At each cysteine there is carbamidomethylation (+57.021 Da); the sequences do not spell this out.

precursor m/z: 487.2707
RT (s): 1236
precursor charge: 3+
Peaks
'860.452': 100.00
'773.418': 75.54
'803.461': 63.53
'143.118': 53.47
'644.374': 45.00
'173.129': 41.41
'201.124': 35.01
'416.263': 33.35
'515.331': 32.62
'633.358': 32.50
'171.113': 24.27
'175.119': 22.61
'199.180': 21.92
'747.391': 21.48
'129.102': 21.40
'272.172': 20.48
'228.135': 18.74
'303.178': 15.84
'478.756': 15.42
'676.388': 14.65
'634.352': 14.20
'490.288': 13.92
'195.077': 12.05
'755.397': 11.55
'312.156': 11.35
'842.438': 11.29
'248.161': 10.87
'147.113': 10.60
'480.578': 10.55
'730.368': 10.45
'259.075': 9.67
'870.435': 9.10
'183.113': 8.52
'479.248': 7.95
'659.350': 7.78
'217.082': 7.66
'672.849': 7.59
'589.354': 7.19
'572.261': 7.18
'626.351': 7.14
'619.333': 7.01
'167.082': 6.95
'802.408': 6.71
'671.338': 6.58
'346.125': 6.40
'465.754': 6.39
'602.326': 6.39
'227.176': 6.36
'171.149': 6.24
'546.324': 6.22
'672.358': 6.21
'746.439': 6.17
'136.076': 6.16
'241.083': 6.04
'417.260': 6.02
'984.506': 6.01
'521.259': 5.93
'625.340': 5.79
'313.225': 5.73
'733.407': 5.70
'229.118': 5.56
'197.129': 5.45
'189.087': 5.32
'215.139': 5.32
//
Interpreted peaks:
y(1): 147.113
y(2): 248.161
y(4): 490.288
y(5): 589.354
y(6): 676.388
b(2): 228.135
b(6): 671.338
y(1)-H2O: 129.102
y(12)-NH3++: 672.358
Putative peptide: VQKGEELSVIETK, strong, 90%
Modified residues: none
Formula: C63H110N16O23
Calculated monoisotopic mass: 1458.7930 Da
Precursor mass error: -1.8 ppm
Explained intensity: 10%
Source protein: Magnesium-chelatase subunit ChlI-2, chloroplastic (CHLI2, Q5XF33)
Protein positions: 159-171
Order not shown by the fragments: V1-Q2, K3-E6, I10-E11

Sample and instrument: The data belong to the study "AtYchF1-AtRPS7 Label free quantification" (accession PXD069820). Sample origin: Arabidopsis thaliana. Experimental condition: material: whole seedlings; time: 11 days old. Proteolysis: trypsin. Instrument: Orbitrap Fusion Lumos, HCD.